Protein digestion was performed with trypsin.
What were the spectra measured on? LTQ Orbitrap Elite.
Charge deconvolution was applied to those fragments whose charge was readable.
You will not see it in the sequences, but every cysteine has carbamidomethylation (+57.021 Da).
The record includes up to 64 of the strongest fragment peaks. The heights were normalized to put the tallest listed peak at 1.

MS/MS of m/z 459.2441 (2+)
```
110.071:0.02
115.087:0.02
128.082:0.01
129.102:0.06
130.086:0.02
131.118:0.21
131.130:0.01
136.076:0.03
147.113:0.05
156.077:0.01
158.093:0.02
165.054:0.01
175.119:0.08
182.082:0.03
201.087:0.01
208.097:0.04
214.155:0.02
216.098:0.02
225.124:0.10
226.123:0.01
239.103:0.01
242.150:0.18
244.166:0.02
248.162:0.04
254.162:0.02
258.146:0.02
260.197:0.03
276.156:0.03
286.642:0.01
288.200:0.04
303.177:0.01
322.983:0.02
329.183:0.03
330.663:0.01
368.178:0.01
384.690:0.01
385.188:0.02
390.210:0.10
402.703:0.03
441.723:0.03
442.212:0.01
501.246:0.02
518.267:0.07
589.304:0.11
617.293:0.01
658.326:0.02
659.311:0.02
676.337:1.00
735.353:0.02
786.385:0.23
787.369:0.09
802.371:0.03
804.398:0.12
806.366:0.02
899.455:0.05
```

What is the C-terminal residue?
R = arginine.

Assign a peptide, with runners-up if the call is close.
IQSAQSQR, very strong

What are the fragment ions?
676.337: y6, 786.385: y7-H2O, 242.150: b2, 804.398: y7, 589.304: y5, 225.124: b2-NH3, 390.210: y3, 787.369: y7-NH3, 175.119: y1, 518.267: y4, 402.703: y7^2, 329.183: b3, 658.326: y6-H2O, 659.311: y6-NH3, 216.098: internal QS, 214.155: a2, 501.246: y4-NH3, 158.093: y1-NH3, 286.642: y5-NH3^2, 303.177: y2

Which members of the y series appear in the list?
y1, y2, y3, y4, y5, y6 and y7.

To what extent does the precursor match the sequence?
The error is +1.1 ppm relative to the theoretical m/z of 459.2436.

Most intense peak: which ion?
m/z 676.337 corresponds to y6, i.e. the last 6 residues (SAQSQR), charge 1+.

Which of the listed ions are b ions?
b2 and b3.